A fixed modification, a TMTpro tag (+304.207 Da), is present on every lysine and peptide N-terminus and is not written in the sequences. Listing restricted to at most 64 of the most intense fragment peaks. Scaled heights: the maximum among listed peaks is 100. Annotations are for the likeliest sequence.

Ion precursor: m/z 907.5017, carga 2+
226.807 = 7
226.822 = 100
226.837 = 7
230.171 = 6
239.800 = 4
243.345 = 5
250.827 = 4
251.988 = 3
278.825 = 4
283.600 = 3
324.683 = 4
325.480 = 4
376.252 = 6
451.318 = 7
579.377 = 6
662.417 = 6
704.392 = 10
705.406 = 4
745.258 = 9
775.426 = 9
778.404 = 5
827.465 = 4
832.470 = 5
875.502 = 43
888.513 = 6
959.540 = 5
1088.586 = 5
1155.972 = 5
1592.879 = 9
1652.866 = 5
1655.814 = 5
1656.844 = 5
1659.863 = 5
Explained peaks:
m/z 875.502: p-CH4SO++
m/z 704.392: b(4)+
m/z 775.426: b(5)+
m/z 451.318: y(1)+
m/z 888.513: b(6)+
m/z 662.417: y(3)-CH4SO+
m/z 376.252: b(1)+
m/z 579.377: y(2)+
m/z 1088.586: b(8)+
m/z 959.540: b(7)+
Interpretation: AVNDAIAEM[Oxidation]QK, firm, 99%
Molecular formula: C65[13C]14H134N16[15N]4O25S
Precursor mass error: -0.7 ppm
Intensity explained: 32%
Neutral mass: 1812.989 Da
Residues the ladder does not order: V2-D4

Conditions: Proteolysis: trypsin. MS instrument: Orbitrap Fusion Lumos.